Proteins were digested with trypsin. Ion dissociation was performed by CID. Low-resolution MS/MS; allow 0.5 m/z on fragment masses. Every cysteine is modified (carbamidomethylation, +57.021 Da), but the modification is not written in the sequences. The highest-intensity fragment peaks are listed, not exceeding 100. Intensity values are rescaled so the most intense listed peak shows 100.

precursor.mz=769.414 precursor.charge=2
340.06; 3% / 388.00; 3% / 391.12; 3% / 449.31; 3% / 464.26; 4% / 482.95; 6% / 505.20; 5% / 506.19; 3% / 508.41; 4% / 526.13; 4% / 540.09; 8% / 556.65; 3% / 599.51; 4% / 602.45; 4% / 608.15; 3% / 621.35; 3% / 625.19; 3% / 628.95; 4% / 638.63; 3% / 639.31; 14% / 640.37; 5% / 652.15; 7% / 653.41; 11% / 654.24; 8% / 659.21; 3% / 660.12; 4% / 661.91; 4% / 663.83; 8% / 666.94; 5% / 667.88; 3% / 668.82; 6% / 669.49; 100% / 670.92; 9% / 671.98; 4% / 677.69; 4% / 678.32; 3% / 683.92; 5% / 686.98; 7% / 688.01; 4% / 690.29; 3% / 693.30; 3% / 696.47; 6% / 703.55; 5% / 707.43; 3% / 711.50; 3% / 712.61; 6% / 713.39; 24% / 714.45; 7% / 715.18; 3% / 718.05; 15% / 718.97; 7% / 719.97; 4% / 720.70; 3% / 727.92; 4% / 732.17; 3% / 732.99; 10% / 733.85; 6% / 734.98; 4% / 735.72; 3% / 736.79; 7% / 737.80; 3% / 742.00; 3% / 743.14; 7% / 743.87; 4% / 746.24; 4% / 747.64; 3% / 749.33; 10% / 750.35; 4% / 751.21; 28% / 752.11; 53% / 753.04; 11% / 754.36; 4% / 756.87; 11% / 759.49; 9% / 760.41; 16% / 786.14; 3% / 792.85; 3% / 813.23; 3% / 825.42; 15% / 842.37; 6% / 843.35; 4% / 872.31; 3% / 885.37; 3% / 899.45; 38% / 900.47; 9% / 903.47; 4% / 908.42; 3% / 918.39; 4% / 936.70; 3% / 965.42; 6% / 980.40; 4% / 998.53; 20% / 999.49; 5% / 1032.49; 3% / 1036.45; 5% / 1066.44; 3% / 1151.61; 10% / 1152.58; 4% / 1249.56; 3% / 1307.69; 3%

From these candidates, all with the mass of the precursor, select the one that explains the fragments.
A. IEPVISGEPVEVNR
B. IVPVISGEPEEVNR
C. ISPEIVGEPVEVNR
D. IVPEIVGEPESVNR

C = ISPEIVGEPVEVNR. Count the b and y ions that match: 11 for A, 7 for B, 13 for C and 4 for D.

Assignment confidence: almost certain
Assigned peaks: y12²⁺ = 669.49, y8 = 899.45, y6 = 713.39, y9 = 998.53, parent-H2O²⁺ = 760.41, b8 = 825.42, b6 = 639.31, y8 M+1 = 900.47, y6 M+1 = 714.45, y7 = 842.37, b7 = 696.47, b6 M+1 = 640.37, y9 M+1 = 999.49, y7 M+1 = 843.35, b12 = 1249.56, b6-H2O = 621.35, b7-H2O = 678.32